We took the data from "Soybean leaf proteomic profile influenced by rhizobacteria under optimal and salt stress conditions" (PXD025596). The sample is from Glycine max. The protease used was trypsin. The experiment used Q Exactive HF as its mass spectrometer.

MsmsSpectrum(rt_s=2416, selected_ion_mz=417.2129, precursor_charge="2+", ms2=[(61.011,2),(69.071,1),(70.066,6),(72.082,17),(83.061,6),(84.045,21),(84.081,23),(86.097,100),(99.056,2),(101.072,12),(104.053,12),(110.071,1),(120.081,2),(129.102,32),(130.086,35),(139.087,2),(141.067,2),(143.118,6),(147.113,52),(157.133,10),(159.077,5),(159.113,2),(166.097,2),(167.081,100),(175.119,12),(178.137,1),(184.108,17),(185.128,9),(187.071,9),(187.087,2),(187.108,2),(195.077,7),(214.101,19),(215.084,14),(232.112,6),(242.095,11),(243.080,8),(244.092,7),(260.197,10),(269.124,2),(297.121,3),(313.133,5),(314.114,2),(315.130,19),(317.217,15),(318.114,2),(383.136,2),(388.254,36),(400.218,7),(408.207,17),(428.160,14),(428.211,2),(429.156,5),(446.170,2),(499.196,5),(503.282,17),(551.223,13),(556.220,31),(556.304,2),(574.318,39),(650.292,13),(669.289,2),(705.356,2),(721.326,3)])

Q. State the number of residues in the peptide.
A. Number of residues: 8.

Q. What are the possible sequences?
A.
* QMADAGIK: very high, 99%

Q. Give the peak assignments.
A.
147.113 y(1)
260.197 y(2)
317.217 y(3)
388.254 y(4)
503.282 y(5)
574.318 y(6)
705.356 y(7)
446.170 b(4)
129.102 y(1)-18
130.086 y(1)-17
556.304 y(6)-18
242.095 b(2)-18
243.080 b(2)-17
313.133 b(3)-18
314.114 b(3)-17
428.160 b(4)-18
499.196 b(5)-18
556.220 b(6)-18
101.072 a(1)
232.112 a(2)
408.207 precursor-18^2+
159.077 internal-AD-28
187.071 internal-AD
244.092 internal-DAG
315.130 internal-ADAG
84.045 imm(Q-17)
84.081 imm(K-17)
86.097 imm(L/I)
104.053 imm(M)